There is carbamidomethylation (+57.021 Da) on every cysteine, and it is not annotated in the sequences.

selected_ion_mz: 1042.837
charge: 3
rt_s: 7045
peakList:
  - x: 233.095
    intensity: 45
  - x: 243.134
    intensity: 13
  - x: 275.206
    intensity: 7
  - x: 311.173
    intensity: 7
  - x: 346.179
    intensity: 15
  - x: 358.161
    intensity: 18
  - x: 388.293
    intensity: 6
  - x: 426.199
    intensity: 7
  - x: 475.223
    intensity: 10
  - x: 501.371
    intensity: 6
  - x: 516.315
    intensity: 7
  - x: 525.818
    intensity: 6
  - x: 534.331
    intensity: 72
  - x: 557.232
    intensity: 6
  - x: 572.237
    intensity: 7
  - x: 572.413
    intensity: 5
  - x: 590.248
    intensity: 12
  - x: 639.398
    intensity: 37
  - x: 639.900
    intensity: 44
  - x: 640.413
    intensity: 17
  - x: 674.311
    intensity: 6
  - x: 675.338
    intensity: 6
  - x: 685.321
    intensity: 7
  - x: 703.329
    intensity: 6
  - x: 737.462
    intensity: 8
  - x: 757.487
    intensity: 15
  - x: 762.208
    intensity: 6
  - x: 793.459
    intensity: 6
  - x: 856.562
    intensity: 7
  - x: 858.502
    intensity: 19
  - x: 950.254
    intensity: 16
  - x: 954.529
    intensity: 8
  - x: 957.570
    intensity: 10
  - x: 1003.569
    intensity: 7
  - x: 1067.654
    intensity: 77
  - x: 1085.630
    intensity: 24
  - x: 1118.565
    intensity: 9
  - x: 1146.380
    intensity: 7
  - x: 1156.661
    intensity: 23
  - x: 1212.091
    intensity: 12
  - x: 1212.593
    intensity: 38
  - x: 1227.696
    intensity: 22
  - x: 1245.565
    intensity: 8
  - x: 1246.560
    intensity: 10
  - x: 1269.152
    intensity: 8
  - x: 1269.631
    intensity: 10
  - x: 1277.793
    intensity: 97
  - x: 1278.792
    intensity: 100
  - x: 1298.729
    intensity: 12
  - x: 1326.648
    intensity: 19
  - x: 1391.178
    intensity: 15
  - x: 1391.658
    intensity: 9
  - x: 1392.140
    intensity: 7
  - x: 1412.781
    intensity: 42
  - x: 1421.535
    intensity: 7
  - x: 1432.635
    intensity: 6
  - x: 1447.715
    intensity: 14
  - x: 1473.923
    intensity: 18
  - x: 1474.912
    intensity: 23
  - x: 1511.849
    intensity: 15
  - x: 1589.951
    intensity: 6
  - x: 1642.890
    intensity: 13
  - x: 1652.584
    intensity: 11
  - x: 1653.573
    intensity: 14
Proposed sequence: TMLEDLGMDDEGDDDPVPLPNVNAAILKK via the M+1 peak
Probability correct: 0.30
Precursor neutral mass: 3125.489 Da (M+1 peak)
Explained peaks:
- y2, 275.21
- y3, 388.29
- y4, 501.37
- y5, 572.41
- y7, 757.49
- y8, 856.56
- y10, 1067.65
- y10++, 534.33
- y12, 1277.79
- y12++, 639.40
- y14, 1473.92
- y14++, 737.46
- y23++, 1212.09
- b2, 233.10
- b3, 346.18
- b4, 475.22
- b5, 590.25
- b6, 703.33
- b15, 1652.58
- y10-NH3++, 525.82
- b5-H2O, 572.24
- b6-H2O, 685.32
- a6, 675.34
- internal LE, 243.13
- internal PNV, 311.17
- internal LED, 358.16
- y12++ isotope, 639.90
- y23++ isotope, 1212.59
- y12 isotope, 1278.79

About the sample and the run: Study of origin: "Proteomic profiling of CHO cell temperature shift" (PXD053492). Source organism: Cricetulus griseus. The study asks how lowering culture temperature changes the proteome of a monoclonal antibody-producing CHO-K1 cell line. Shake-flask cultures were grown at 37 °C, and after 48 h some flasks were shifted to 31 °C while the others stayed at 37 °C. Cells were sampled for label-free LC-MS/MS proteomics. The proteins were cleaved with trypsin. The spectra come from Orbitrap Eclipse, and fragmentation was by HCD.